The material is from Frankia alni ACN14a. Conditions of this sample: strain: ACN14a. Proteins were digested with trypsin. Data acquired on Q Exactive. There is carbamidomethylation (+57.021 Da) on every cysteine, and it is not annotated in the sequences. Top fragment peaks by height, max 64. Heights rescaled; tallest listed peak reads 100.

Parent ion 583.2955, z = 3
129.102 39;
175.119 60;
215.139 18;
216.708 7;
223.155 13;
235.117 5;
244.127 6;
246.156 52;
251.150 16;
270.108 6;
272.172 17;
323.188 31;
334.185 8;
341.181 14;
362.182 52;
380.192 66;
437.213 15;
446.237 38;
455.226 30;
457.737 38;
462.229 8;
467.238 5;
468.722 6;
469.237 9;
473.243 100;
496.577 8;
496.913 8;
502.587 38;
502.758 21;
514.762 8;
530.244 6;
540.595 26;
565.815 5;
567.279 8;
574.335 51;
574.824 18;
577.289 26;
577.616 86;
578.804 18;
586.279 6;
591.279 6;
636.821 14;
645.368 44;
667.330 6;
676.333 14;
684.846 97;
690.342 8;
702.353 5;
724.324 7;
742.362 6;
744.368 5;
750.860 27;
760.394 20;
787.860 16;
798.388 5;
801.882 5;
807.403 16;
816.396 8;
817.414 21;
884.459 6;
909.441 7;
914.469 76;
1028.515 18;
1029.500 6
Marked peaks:
y13++	684.846
precursor-NH3+++	577.616
y9	914.469
b3	380.192
y1	175.119
b3-H2O	362.182
y2	246.156
y5	574.335
y6	645.368
y14+++	502.587
y9++	457.737
y4	446.237
y6++	323.188
internal-PDKN	455.226
precursor-H2O+++	577.289
y8	817.414
y7	760.394
y11++	578.804
y10	1028.515
a2	215.139
internal-LH	251.150
internal-PDK	341.181
y13-NH3++	676.333
internal-LH-CO	223.155
internal-PGDAK	469.237
b7-H2O	816.396
y10++	514.762
internal-PGD	270.108
internal-DK	244.127
internal-HP	235.117
b6-H2O	702.353
y14-H2O++	744.368
Putative peptide: ELHPDKNPGDAKAEAR
Certainty: confident, 99%
Next best: none found
Formula: C73H118N24O26
Mass error: -0.1 ppm
Protein match: Chaperone protein DnaJ (dnaJ, Q0RBC2)
Organism: Frankia alni
Observed mass: 1746.865 Da